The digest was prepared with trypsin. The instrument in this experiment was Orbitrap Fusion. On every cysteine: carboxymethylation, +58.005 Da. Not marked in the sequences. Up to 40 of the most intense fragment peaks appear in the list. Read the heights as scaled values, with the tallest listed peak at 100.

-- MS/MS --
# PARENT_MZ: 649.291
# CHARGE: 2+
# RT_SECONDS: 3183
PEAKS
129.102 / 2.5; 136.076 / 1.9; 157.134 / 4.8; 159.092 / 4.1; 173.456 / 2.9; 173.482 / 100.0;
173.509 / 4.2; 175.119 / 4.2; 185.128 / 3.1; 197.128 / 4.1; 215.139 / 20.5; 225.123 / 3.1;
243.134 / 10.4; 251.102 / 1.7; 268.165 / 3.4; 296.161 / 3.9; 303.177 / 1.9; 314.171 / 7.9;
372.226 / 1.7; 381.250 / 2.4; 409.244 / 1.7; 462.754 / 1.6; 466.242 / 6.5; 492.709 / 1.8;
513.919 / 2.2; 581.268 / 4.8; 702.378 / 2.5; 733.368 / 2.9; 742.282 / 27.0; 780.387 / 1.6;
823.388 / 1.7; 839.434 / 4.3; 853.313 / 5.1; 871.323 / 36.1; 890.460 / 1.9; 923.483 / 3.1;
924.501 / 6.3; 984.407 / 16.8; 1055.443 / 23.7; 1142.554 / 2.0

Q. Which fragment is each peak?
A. [(175.119, "y1 +R"), (303.177, "y2 +Q"), (466.242, "y3 +Y"), (581.268, "y4 +D"), (742.282, "y5 +C"), (871.323, "y6 +E"), (984.407, "y7 +L"), (492.709, "y7++"), (1055.443, "y8 +A"), (243.134, "b2 +EL"), (314.171, "b3 +A"), (853.313, "y6-H2O"), (225.123, "b2-H2O"), (296.161, "b3-H2O"), (409.244, "b4-H2O"), (215.139, "a2"), (157.134, "int LA-CO"), (185.128, "int LA"), (136.076, "imm. Y")]

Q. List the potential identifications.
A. ELALECDYQR 99%